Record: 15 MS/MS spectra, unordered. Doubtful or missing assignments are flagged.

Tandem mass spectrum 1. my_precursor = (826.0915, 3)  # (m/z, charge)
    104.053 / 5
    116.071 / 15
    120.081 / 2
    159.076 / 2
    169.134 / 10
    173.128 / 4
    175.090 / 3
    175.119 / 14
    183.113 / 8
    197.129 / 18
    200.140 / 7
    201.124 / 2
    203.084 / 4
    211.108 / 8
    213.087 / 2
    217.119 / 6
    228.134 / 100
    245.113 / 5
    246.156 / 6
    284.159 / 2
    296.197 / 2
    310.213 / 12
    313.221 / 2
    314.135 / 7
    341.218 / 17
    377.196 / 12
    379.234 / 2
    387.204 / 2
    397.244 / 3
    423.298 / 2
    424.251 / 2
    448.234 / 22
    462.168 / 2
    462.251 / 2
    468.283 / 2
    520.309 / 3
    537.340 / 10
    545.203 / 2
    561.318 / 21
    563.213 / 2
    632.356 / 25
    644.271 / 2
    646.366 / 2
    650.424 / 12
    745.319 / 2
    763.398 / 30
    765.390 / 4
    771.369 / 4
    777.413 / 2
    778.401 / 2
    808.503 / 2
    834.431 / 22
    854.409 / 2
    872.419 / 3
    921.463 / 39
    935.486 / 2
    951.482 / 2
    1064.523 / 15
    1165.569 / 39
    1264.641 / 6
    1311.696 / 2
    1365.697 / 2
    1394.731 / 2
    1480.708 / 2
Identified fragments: b2 (228.134); y9 (921.463); y11 (1165.569); y7 (763.398); y6 (632.356); y8 (834.431); y4 (448.234); y5 (561.318); internal PV (197.129); b3 (341.218); y10 (1064.523); y1 (175.119); y3 (377.196); b6 (650.424); internal IPV (310.213); internal PV-CO (169.134); b5 (537.340); internal IS-H2O (183.113); b2-NH3 (211.108); a2 (200.140); y2 (246.156); internal TE(me)-CO (217.119); y12 (1264.641); imm M (104.053); internal TE(me) (245.113); internal AM (203.084); internal IS-CO (173.128); internal PVIS (397.244); b5-NH3 (520.309); internal AM-CO (175.090); internal IS (201.124); y13 (1365.697); internal PVISA (468.283); b13 (1311.696); internal AMAI (387.204); a3 (313.221); b8 (808.503); internal IPVI (423.298); y14 (1480.708); b14-H2O (1394.731); internal SA (159.076)
Top hit: LNIPVISAGMDTVTE(me)SAMAIAMAR
Estimated probability: 0.90
Stretches of unproven order: L1-N2, P4-V5, S7-A8, G9-M10

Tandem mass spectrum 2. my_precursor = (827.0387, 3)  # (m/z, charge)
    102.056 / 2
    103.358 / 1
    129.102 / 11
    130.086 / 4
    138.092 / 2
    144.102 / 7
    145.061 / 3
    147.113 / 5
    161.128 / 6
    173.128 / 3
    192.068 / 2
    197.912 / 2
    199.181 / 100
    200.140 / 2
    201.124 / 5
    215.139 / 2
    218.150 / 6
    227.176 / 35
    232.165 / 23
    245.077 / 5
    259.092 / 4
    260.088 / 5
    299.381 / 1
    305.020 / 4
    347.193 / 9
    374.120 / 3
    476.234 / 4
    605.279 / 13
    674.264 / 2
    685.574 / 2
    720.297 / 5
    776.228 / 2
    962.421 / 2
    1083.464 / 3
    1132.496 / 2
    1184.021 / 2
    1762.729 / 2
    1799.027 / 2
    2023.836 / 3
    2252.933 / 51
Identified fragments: no ion series assigned
Top hit: unidentified

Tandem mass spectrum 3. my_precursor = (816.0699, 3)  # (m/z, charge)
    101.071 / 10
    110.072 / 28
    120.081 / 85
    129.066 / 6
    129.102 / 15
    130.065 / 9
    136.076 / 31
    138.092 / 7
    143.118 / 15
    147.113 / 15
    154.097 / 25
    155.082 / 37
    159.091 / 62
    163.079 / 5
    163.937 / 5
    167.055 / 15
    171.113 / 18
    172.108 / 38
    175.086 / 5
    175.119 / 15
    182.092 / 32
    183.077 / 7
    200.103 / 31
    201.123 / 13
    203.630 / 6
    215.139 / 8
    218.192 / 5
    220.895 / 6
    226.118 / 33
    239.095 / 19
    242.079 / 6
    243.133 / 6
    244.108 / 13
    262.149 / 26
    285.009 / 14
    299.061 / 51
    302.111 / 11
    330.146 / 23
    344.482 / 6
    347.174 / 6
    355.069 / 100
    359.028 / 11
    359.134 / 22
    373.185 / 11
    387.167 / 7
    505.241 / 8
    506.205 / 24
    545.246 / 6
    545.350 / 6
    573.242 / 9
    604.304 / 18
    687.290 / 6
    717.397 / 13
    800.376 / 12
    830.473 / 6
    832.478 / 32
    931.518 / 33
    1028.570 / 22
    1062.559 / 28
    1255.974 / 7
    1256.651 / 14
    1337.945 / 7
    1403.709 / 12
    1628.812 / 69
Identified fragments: imm F (120.081); y14 (1628.812); imm W (159.091); a2 (172.108); internal PQ (226.118); y8 (931.518); b2-H2O (182.092); b2 (200.103); y9 (1062.559); imm H (110.072); y2 (262.149); internal FGWD (506.205); b3-NH3 (330.146); internal GWD (359.134); y5 (604.304); y1 (175.119); y11 (1256.651); y6 (717.397); internal GW (244.108); b7-H2O (800.376); y12 (1403.709); y3-H2O (373.185); internal WD (302.111); a1 (101.071); b5-NH3 (573.242); y4 (505.241); internal TL (215.139); b4-NH3 (387.167); b2-NH3 (183.077); b3 (347.174); y7 (830.473); b6-H2O (687.290)
Top hit: QAFGWDIPQFGHMTLIVNESR
Estimated probability: 0.99
Stretches of unproven order: Q1-A2, G4-I7, P8-Q9, G11-H12, N18-E19

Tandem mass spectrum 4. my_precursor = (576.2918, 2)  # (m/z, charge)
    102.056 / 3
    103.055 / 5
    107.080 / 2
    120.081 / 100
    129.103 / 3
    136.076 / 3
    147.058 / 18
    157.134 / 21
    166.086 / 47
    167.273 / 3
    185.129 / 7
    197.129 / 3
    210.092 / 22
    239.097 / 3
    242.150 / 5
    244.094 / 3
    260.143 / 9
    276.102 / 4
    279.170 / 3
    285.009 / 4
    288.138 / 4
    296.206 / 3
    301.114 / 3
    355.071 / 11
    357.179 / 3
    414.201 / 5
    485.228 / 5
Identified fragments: imm F (120.081); y1 (166.086); a2 (157.134); internal C[+71.0371]I-CO (260.143); b2 (185.129); internal IGDQ (414.201); b3 (242.150); internal TC[+71.0371] (276.102); internal C[+71.0371]I (288.138); y2 (279.170); b4 (357.179); internal GDQ (301.114); internal DQ (244.094)
Top hit: AIGDQLTC[+71.0371]IF
Estimated probability: 0.85
Alternative assignments: another sequence or form (0.15)

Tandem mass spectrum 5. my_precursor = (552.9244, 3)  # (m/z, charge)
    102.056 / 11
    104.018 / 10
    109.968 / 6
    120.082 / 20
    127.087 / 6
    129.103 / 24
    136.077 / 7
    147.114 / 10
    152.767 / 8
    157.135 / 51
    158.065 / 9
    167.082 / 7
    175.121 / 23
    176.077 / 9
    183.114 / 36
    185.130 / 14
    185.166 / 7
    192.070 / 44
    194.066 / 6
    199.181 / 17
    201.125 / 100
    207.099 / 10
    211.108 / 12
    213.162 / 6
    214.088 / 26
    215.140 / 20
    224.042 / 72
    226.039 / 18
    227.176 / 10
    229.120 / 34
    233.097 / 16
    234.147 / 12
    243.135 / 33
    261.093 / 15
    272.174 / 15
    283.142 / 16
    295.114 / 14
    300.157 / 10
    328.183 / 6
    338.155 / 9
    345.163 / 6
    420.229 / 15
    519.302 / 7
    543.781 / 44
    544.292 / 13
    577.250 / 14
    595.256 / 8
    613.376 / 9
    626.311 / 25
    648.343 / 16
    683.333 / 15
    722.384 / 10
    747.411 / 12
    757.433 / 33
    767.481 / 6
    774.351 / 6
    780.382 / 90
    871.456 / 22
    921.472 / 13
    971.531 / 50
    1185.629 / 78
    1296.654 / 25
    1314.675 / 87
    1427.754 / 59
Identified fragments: y6 (780.382); y4 (626.311); y1 (175.121); imm F (120.082); y5 (683.333); b2 (295.114); b5-H2O (577.250); b5 (595.256)
Top hit: FM(ox)NVSPANPGW(kyn)FNR
Estimated probability: 0.40
Alternative assignments: another sequence or form (0.60)

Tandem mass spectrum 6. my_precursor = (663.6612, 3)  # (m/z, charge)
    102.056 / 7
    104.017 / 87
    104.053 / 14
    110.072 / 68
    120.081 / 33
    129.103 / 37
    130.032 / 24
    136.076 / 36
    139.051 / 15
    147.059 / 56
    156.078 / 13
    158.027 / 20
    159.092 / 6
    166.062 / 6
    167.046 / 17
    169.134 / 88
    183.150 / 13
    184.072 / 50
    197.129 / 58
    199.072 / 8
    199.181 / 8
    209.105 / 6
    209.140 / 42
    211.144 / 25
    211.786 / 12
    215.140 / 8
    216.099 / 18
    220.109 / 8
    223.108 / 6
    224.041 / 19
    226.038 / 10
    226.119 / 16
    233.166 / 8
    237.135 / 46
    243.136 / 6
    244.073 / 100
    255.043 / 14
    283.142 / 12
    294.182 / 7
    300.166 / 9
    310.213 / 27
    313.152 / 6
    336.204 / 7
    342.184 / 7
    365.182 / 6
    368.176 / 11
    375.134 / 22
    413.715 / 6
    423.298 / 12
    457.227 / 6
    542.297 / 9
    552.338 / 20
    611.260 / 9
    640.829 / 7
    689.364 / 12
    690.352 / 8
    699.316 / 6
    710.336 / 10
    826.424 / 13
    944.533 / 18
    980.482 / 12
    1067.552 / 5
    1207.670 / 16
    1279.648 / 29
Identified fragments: imm H (110.072); y1-H2O (129.103); imm F (120.081); y11 (1279.648); b3 (375.134); a2 (216.099); imm M (104.053); y6 (826.424); y5 (689.364); y2-NH3 (283.142); internal MVH (368.176); b6 (710.336); y4 (542.297); y2 (300.166); b5 (611.260); internal VHV (336.204); imm E (102.056); y6++ (413.715); y9 (1067.552)
Top hit: NEMVHVPDGIAHFLEH(ox)K
Estimated probability: 0.75
Alternative assignments: another sequence or form (0.25)

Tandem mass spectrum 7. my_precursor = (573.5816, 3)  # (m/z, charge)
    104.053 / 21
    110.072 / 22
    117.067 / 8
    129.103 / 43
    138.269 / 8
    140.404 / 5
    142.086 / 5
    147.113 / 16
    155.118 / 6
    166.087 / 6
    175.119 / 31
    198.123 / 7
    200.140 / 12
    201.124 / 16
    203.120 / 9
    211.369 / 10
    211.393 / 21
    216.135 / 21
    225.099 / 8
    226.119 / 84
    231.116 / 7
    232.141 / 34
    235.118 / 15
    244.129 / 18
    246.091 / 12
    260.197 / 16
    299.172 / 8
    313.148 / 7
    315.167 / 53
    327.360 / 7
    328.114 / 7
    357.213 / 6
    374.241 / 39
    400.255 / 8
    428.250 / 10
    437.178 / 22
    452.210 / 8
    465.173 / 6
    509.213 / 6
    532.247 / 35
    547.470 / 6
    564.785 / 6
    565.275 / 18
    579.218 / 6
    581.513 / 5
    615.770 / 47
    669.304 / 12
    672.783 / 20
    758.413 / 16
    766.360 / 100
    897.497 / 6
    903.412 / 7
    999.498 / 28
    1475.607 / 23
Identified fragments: y8 (766.360); b3-H2O (226.119); y12++ (615.770); y6 (532.247); y2 (232.141); y1 (175.119); y14 (1475.607); imm H (110.072); imm M (104.053); a3 (216.135); y13++ (672.783); b3 (244.129); internal HP (235.118); y7 (669.304); internal MN (246.091); internal VM-CO (203.120); y9++ (452.210); a2 (117.067); y9 (903.412); internal PN(deam)D (328.114); internal VM (231.116); internal PN(deam)DH (465.173)
Top hit: GSVMNPN(deam)DHPHGGGEGR
Estimated probability: 0.90
Stretches of unproven order: G1-V3, P6-D8, G12-E15

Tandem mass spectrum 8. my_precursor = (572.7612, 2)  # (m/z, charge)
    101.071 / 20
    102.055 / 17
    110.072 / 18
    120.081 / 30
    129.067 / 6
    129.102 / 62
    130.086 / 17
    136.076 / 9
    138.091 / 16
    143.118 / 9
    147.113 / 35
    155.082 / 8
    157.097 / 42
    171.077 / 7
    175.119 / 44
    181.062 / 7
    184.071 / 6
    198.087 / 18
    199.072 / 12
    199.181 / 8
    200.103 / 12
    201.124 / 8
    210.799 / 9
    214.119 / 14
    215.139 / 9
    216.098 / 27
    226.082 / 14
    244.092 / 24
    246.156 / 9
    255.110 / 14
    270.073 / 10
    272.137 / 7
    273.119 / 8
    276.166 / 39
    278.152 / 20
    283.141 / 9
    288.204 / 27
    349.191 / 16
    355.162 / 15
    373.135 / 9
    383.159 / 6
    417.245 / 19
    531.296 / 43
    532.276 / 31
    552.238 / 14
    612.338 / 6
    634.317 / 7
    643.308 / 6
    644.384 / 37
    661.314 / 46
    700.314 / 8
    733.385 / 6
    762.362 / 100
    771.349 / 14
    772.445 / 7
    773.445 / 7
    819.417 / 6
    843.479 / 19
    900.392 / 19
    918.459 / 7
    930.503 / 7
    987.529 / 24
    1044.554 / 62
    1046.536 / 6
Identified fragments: y6 (762.362); y5 (661.314); y1 (175.119); y4 (532.276); y2 (288.204); y3 (417.245); imm E (102.055); a4 (355.162); b3 (270.073); y5-H2O (643.308); b4 (383.159)
Top hit: N(-nh3)GDITEDELR
Estimated probability: 0.70
Alternative assignments: another sequence or form (0.30)

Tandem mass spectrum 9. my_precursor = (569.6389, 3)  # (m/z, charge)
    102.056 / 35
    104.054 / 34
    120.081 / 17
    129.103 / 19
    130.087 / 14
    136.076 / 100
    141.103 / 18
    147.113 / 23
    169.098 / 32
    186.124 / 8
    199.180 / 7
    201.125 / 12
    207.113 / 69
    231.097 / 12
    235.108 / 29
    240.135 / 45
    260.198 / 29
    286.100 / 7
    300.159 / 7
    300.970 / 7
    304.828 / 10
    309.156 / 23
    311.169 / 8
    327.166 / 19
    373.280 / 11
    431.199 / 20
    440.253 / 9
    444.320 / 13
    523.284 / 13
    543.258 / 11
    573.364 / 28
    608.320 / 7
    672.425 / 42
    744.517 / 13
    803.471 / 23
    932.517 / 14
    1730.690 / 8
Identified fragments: imm Y (136.076); a2 (207.113); internal APA (240.135); y6 (672.425); imm E (102.056); imm M (104.054); internal AP (169.098); y2 (260.198); b2 (235.108); y5 (573.364); y7 (803.471); y1 (147.113); internal MVEA (431.199); y1-H2O (129.103); internal PAAS (327.166); internal AP-CO (141.103); y1-NH3 (130.087); y8 (932.517); y4 (444.320); internal SL (201.125); internal TE (231.097); b6-H2O (543.258); y3 (373.280); internal PAASL (440.253); internal VEA (300.159)
Top hit: YAPAASLTEMVEAILK
Estimated probability: 0.99
Stretches of unproven order: Y1-A2, P3-T8

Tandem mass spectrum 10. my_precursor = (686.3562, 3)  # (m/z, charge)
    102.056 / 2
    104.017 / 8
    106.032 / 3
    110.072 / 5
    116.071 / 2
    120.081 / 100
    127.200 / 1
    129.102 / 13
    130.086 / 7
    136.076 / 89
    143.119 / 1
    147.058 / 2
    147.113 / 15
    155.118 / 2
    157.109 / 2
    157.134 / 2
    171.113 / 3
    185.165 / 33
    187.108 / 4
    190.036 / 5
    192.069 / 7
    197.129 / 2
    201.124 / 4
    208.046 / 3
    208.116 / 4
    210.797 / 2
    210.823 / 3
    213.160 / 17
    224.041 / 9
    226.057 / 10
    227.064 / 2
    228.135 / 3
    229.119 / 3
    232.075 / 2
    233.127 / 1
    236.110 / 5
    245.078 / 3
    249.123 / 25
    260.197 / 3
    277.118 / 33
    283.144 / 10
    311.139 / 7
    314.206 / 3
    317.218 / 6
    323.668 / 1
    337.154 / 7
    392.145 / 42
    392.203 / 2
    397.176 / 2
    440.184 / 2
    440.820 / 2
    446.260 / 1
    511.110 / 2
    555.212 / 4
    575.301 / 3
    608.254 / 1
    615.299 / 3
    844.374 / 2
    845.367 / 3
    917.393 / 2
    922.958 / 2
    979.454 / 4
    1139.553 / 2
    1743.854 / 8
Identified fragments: imm Y (136.076); a2 (185.165); b2 (213.160); y1 (147.113); y1-H2O (129.102); y15 (1743.854); y1-NH3 (130.086); y6-NH3++ (337.154); y3 (317.218); y2 (260.197); y5 (575.301); b3 (314.206); y16++ (922.958); y8 (844.374); imm E (102.056); y4 (446.260)
Top hit: VLTPYRLEQLN(-nh3)GDEEGIK
Estimated probability: 0.30
Alternative assignments: VLTPYRLEQ(-nh3)LNGDEEGIK (0.05); another sequence or form (0.65)

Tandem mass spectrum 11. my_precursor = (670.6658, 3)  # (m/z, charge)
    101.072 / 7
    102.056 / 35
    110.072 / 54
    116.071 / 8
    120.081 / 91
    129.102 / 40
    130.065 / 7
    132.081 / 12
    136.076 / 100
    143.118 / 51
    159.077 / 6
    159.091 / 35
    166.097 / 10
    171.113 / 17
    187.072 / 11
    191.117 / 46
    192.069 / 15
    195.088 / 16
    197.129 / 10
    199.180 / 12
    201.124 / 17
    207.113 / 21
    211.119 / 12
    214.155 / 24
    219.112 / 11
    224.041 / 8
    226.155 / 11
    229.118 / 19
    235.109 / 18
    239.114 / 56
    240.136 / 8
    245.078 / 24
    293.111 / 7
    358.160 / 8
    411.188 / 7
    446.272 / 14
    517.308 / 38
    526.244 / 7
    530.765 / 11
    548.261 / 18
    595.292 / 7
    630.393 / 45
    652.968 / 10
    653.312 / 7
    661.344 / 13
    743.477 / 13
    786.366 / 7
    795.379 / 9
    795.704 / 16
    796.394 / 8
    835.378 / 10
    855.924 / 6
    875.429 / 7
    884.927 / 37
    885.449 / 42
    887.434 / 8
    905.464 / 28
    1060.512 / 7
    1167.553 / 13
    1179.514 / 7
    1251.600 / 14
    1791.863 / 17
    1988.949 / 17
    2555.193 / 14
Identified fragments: imm F (120.081); imm H (110.072); a2 (191.117); y7 (905.464); y4 (548.261); y15 (1791.863); y5 (661.344); y9 (1167.553); b2 (219.112); y15-H2O++ (887.434)
Top hit: AFGMTVHVFDPFLTE(me)ER
Estimated probability: 0.20
Alternative assignments: AFGMTVHVFDPFLTEE(me)R (0.20); another sequence or form (0.60)

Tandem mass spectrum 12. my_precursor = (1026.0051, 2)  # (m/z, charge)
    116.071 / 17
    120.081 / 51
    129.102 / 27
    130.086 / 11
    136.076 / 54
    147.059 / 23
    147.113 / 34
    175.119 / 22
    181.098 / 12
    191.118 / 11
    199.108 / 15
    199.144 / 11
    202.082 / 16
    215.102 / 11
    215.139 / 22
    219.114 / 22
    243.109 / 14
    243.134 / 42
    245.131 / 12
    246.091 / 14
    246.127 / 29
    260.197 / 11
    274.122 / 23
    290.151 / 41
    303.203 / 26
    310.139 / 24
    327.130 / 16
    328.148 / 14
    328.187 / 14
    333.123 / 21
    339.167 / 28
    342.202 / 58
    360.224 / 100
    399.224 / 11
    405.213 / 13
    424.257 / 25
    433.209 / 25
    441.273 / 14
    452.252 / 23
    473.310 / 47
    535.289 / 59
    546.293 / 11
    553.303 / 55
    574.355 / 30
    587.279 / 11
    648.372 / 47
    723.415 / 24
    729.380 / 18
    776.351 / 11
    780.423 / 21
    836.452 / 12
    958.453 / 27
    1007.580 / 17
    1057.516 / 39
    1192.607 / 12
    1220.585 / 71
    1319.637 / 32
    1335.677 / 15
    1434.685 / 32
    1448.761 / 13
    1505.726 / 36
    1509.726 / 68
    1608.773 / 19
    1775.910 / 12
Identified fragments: y11 (1220.585); imm Y (136.076); imm F (120.081); b3 (290.151); y10 (1057.516); y14 (1505.726); y13 (1434.685); y9 (958.453); b4 (433.209); y1 (175.119); b2 (219.114); y7 (729.380); internal AE(me)L (328.187); a4 (405.213); a2 (191.118); internal AE(me)LA (399.224); b5 (546.293)
Top hit: AFAE(me)LADVYVNDAFGAAHR
Estimated probability: 0.90
Stretches of unproven order: A1-F2, D7-V8, N11-D12, A13-H18

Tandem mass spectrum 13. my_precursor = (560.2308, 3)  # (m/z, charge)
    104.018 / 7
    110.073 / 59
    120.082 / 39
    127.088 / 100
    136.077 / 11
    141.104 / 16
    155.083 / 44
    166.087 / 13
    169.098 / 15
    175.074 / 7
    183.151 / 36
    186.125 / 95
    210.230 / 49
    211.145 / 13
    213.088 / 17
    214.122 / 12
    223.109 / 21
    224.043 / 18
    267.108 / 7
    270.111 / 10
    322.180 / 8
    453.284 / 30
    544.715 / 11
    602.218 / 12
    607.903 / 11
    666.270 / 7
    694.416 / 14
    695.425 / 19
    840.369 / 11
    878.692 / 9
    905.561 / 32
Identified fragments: a2 (127.088); imm H (110.073); b2 (155.083); imm F (120.082); y2 (223.109); internal PD (213.088); y1 (166.087); imm Y (136.077); y7 (840.369); b3 (270.111); y3 (322.180)
Top hit: GPDSDGYFHDEHVGF
Estimated probability: 0.85
Alternative assignments: another sequence or form (0.15)
Stretches of unproven order: G1-P2, S4-F8, H9-H12

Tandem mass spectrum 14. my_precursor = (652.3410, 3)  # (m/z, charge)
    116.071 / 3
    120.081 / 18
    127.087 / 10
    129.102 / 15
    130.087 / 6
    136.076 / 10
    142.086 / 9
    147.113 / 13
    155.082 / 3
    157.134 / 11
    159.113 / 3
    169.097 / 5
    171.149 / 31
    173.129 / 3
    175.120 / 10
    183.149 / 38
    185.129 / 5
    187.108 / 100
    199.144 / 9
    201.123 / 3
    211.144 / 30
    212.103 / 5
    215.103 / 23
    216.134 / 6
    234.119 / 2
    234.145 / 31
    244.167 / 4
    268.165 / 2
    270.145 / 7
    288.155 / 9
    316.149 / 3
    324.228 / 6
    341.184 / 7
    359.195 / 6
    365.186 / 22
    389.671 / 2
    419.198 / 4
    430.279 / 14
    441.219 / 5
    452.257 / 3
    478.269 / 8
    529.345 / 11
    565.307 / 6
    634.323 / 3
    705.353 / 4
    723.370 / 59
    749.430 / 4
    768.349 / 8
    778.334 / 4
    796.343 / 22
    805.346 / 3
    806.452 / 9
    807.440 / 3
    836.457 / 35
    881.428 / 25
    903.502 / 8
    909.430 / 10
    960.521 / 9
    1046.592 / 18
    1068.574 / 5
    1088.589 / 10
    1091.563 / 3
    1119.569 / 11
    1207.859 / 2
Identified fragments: no ion series assigned
Top hit: unidentified

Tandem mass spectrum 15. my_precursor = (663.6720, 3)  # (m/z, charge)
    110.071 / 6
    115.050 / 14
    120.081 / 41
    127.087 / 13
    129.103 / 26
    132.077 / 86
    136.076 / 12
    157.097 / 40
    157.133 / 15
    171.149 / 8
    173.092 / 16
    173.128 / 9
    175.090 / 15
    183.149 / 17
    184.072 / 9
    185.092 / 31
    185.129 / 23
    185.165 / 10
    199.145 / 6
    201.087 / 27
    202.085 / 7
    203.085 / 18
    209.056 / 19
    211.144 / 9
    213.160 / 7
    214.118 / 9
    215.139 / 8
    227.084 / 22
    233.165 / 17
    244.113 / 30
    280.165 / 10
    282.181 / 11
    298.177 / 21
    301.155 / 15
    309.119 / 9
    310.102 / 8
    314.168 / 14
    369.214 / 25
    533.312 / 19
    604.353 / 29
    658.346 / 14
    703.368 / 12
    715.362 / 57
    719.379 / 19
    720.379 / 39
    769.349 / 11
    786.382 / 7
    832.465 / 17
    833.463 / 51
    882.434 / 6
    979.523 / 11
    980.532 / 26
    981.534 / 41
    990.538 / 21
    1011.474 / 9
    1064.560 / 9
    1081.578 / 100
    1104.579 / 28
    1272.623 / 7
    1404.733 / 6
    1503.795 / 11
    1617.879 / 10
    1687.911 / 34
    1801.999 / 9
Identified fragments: y7 (715.362); y1-H2O (129.103); b2 (203.085); a2 (175.090); y6 (658.346); b7-NH3 (769.349); b7 (786.382)
Top hit: AMVNEQLSSTIVGGPEEVK selected as M+1
Estimated probability: 0.60
Alternative assignments: another sequence or form (0.40)

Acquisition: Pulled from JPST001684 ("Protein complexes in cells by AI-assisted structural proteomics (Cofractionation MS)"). The biological source of the sample is Bacillus subtilis subsp. subtilis str. 168. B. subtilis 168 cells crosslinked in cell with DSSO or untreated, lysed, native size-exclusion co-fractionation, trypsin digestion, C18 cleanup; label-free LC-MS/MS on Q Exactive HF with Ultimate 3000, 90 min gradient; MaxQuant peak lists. Digestion: trypsin.